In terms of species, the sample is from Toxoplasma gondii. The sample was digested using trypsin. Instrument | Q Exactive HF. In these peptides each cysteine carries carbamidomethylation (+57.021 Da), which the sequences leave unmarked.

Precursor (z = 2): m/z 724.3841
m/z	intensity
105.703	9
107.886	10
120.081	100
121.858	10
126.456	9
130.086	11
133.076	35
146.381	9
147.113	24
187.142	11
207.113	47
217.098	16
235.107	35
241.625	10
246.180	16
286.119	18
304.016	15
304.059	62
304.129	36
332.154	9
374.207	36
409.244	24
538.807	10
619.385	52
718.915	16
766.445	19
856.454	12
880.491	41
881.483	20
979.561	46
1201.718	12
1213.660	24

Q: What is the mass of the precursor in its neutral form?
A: Neutral mass: 1446.754 Da; formula: (m/z − 1.00728) × 2.

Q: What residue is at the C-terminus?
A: Lysine (K).

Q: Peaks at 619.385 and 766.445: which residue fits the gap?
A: Gap: 147.060 | Match: phenylalanine (F) | Residue mass: 147.068

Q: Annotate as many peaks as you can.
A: 120.081: F immonium | 130.086: y1-NH3 | 147.113: y1 | 207.113: a2 | 217.098: b2-H2O | 235.107: b2 | 246.180: y2 | 304.129: b3-H2O | 374.207: internal PIY | 409.244: y3 | 619.385: y5 | 766.445: y6 | 880.491: y7 | 979.561: y8 | 1213.660: y10

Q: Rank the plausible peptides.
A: {"FSSFVNFPIYVK": "99%"}

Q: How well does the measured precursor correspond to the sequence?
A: Theory gives m/z 724.3846; the error is then -0.8 ppm.

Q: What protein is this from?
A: Heat shock protein 75, putative (TGME49_292920, A0A125YFW3), residues 361 to 372.